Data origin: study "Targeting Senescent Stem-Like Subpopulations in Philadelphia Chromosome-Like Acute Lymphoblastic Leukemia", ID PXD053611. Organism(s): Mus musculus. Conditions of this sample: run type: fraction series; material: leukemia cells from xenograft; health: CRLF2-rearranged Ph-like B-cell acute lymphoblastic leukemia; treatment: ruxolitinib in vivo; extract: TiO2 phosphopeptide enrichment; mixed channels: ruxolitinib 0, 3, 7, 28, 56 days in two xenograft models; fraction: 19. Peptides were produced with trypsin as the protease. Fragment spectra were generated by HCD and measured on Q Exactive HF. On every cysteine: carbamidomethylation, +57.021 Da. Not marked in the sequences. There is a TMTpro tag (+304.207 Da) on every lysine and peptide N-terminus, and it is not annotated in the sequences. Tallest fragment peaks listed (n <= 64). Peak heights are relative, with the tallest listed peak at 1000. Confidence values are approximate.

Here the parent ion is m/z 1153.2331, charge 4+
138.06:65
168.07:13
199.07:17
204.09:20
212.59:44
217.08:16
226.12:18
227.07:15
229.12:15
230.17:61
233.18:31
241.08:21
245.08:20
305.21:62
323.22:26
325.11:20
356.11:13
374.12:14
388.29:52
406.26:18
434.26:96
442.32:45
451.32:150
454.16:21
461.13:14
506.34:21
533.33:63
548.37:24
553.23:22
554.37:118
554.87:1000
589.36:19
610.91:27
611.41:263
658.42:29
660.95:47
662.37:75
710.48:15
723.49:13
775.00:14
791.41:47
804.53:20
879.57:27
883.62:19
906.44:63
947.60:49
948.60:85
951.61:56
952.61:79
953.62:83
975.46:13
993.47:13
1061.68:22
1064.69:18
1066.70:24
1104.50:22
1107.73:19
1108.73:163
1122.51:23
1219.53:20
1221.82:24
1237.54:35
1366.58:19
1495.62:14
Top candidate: EVEEDSEDEEM[+15.9949]S[+79.9663]EDEDDS[+79.9663]S[+79.9663]GEEEVVIPQKK - probable, 85%
PTMs: oxidation on M11, phosphorylation on S12, phosphorylation on S18 and phosphorylation on S19
Theoretical neutral mass: 4608.9098 Da
Explained intensity: 70%
Taxon: Mus musculus
Fragment annotation:
138.06:65 (unassigned)
168.07:13 (unassigned)
199.07:17 (int(SE-18))
204.09:20 (unassigned)
212.59:44 (unassigned)
217.08:16 (int(SE))
226.12:18 (int(PQ))
227.07:15 (int(ED-18))
229.12:15 (int(VE))
230.17:61 (unassigned)
233.18:31 (unassigned)
241.08:21 (unassigned)
245.08:20 (int(ED))
305.21:62 (tag ion)
323.22:26 (unassigned)
325.11:20 (unassigned)
356.11:13 (int(EED-18))
374.12:14 (int(EED))
388.29:52 (unassigned)
406.26:18 (a1)
434.26:96 (b1)
442.32:45 (y2^2)
451.32:150 (y1)
454.16:21 (unassigned)
461.13:14 (unassigned)
506.34:21 (y3^2)
533.33:63 (b2)
548.37:24 (unassigned)
553.23:22 (unassigned)
554.37:118 (unassigned)
554.87:1000 (y4^2)
589.36:19 (unassigned)
610.91:27 (unassigned)
611.41:263 (y5^2)
658.42:29 (int(PQK))
660.95:47 (y6^2)
662.37:75 (b3)
710.48:15 (y7^2)
723.49:13 (unassigned)
775.00:14 (y8^2)
791.41:47 (b4)
804.53:20 (unassigned)
879.57:27 (unassigned)
883.62:19 (y2)
906.44:63 (b5)
947.60:49 (unassigned)
948.60:85 (unassigned)
951.61:56 (unassigned)
952.61:79 (unassigned)
953.62:83 (unassigned)
975.46:13 (b6-18)
993.47:13 (b6)
1061.68:22 (unassigned)
1064.69:18 (unassigned)
1066.70:24 (unassigned)
1104.50:22 (b7-18)
1107.73:19 (unassigned)
1108.73:163 (y4)
1122.51:23 (b7)
1219.53:20 (b8-18)
1221.82:24 (y5)
1237.54:35 (b8)
1366.58:19 (b9)
1495.62:14 (b10)